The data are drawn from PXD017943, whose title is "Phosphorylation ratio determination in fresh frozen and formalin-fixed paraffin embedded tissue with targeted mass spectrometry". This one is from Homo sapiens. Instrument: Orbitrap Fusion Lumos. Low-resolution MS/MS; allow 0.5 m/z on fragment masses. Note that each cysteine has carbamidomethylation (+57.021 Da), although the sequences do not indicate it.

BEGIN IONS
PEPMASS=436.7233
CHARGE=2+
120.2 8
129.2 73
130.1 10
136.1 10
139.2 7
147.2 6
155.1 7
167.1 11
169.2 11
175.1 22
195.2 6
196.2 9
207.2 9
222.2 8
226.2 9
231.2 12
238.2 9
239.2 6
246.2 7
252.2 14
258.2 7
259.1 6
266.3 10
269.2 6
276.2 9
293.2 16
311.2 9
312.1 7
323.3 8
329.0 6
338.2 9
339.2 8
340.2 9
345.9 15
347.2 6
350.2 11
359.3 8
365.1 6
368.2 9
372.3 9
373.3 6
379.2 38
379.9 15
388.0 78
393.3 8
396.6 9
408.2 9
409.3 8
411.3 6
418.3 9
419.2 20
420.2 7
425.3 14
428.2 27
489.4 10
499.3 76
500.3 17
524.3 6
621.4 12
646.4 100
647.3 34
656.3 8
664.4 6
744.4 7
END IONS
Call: KFAS(+79.97)IAR (confidence 99%)
Mass error: +0.4 ppm
Intensity explained: 39%
Bonds covered: 6 of 6
From protein: Muscarinic acetylcholine receptor M4 (CHRM4, P08173)
Position in protein: 376-382
Species: Homo sapiens
Stretches of unproven order: none
Identified fragments:
mz,ion
175.1,y1
246.2,y2
359.3,y3
744.4,y6
276.2,b2
347.2,b3
499.3,y5-H3PO4
646.4,y6-H3PO4
258.2,b2-H2O
388.0,prec-H3PO4^2
120.2,immonium F
500.3,y5-H3PO4+i
647.3,y6-H3PO4+i